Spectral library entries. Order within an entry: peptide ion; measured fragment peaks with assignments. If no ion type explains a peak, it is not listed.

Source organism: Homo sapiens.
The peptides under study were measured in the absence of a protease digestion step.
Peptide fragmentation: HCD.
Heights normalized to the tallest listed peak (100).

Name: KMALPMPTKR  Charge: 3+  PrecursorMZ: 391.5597
157.110 1 y1-H2O
158.094 2 y1-NH3
171.114 1 internal PT-CO
175.119 22 y1
199.109 2 internal PT
201.106 7 internal PM-CO
203.085 8 internal MA
211.145 1 internal LP
229.100 4 internal PM
230.152 2 internal TK
243.119 2 b2-NH3
251.161 14 y4++
260.145 2 b2
282.184 1 internal ALP
286.189 4 y2-NH3
303.215 6 y2
313.172 1 b3-H2O
314.152 5 b3-NH3
316.172 2 internal MAL
331.179 4 b3
365.206 6 y6++
386.253 2 y3-H2O
387.233 4 y3-NH3
404.262 18 y3
416.271 4 a4
426.251 2 b4-H2O
427.237 16 b4-NH3
444.264 55 b4
483.304 9 y4-H2O
484.290 11 y4-NH3
501.315 100 y4
513.322 6 a5
541.318 10 b5
632.354 8 y5
711.399 1 y6-H2O
729.408 20 y6
842.488 1 y7
How sure: confident

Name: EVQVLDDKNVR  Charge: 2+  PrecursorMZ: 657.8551
175.118 11 y1
200.140 11 internal VQ-CO
201.124 35 a2
211.108 16 b2-H2O
228.134 12 internal VQ
229.117 8 b2
339.167 39 b3-H2O
357.178 42 b3
388.230 7 y3
430.235 20 y7++
438.235 8 b4-H2O
456.246 7 b4
479.773 8 y8++
516.326 21 y4
534.796 16 y9-H2O++
535.287 53 y9-NH3++
543.801 10 y9++
593.333 9 y10++
631.354 25 y5
648.845 28 precursor-H2O++
746.384 50 y6
859.463 100 y7
958.532 66 y8
1068.570 6 y9-H2O
1069.560 11 y9-NH3
1086.587 35 y9
How sure: confident

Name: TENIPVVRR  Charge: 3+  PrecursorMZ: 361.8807
112.087 4 immonium R-NH3
157.108 5 y1-H2O
175.119 49 y1
203.103 41 a2
231.097 10 b2
265.181 3 y4++
296.197 4 internal PVV
305.195 15 y5-NH3++
313.709 100 y5++
370.252 16 y6++
413.268 5 y3-NH3
418.759 6 y7-NH3++
427.274 19 y7++
430.292 4 y3
452.297 10 internal PVVR
482.787 7 y8-H2O++
483.282 5 y8-NH3++
491.793 22 y8++
512.329 8 y4-NH3
529.352 22 y4
609.382 25 y5-NH3
626.409 48 y5
How sure: confident

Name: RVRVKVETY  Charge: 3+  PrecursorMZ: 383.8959
102.055 15 immonium E
136.076 100 immonium Y
182.081 63 y1
206.643 11 b3++
283.130 11 y2
311.712 8 b5-NH3++
320.225 37 b5++
360.754 16 b6-H2O++
361.250 11 b6-NH3++
369.760 16 b6++
395.253 4 b3-NH3
425.271 5 b7-H2O++
425.768 13 b7-NH3++
434.280 65 b7++
475.799 24 b8-H2O++
484.804 15 b8++
494.319 16 b4-NH3
511.348 10 b4
622.416 13 b5-NH3
639.439 3 b5
721.488 4 b6-NH3
How sure: confident